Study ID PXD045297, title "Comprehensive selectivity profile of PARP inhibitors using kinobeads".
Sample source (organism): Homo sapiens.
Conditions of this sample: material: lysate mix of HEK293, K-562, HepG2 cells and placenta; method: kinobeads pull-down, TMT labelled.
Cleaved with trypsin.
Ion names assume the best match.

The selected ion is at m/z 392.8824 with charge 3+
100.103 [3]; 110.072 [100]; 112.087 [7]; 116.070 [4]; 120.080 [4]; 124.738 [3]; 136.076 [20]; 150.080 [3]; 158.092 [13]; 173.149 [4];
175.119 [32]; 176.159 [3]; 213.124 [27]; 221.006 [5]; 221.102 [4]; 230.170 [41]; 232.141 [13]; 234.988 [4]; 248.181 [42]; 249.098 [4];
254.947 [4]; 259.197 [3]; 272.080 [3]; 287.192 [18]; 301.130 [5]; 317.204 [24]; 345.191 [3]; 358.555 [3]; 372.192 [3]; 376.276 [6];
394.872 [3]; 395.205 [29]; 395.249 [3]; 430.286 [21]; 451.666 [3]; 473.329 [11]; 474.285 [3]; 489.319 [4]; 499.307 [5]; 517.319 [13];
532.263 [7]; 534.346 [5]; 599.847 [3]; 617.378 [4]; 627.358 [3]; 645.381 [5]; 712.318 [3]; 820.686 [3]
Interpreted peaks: 110.072 [imm. H] | 230.170 [tag ion] | 175.119 [y1] | 395.205 [y3] | 317.204 [b1] | 430.286 [b2] | 136.076 [imm. Y] | 158.092 [y1-NH3] | 517.319 [b3] | 232.141 [y2] | 532.263 [y4] | 112.087 [imm. R-NH3] | 645.381 [b4] | 499.307 [b3-H2O] | 301.130 [int(HY)] | 489.319 [a3] | 617.378 [a4]
Candidates, best first:
1) [+229.1629]-SLSQHYGR: near certain, 99%
Modified residues: a TMT 6/10/11-plex tag on the N-terminus
Chemical formula: C48[13C]4H82N15[15N]O15
Intensity explained: 64%
Protein match: Zinc finger protein 592 (ZNF592, Q92610)
Residues: 601-608
Organism: Homo sapiens
Neutral mass: 1175.625 Da